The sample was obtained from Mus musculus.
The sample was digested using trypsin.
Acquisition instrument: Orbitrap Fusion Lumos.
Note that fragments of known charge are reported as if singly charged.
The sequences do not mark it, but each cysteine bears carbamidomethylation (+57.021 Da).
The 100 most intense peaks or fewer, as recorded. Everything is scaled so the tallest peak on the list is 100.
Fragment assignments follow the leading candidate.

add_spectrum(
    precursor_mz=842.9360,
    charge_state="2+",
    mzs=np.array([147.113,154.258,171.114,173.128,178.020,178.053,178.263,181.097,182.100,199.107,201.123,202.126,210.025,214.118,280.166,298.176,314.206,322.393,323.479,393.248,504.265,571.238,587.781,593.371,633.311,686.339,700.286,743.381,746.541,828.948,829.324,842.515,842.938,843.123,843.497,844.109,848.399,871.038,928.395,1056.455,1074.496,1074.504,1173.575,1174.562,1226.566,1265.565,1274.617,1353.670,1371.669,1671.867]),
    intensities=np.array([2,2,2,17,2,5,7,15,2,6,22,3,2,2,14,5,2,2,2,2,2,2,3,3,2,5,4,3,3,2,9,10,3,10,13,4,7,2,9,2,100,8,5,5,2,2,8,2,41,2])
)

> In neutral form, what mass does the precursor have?
With 1.00728 as the proton mass, (m/z − 1.00728) × 2 = 1683.857 Da.

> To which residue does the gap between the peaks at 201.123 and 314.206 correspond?
The gap comes to 113.083. The residue that fits is leucine or isoleucine (L/I), residue mass 113.084.

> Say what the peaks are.
y(1) 147.11 | y(4) 504.27 | y(5) 633.31 | y(7) 848.40 | y(9) 1074.50 | y(10) 1173.58 | y(11) 1274.62 | y(12) 1371.67 | y(12)^2+ 686.34 | b(2) 201.12 | b(3) 314.21 | y(12)-18 1353.67 | b(4)-18 393.25 | b(6)-18 593.37 | a(2) 173.13 | prec^2+ 842.94 | internal-PT-28 171.11 | internal-PT-18 181.10 | internal-PT 199.11 | internal-PTV-18 280.17 | internal-PTV 298.18 | internal-PESQE 571.24 | internal-PT-18 13C 182.10 | b(2) 13C 202.13

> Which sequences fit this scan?
TVLPTVPESQEEEVK (confidence 99%)

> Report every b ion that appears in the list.
b2 and b3.

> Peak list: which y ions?
y1, y4, y5, y7, y9, y10, y11 and y12.

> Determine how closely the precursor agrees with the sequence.
Since the calculated m/z is 842.9356, the error works out to +0.4 ppm.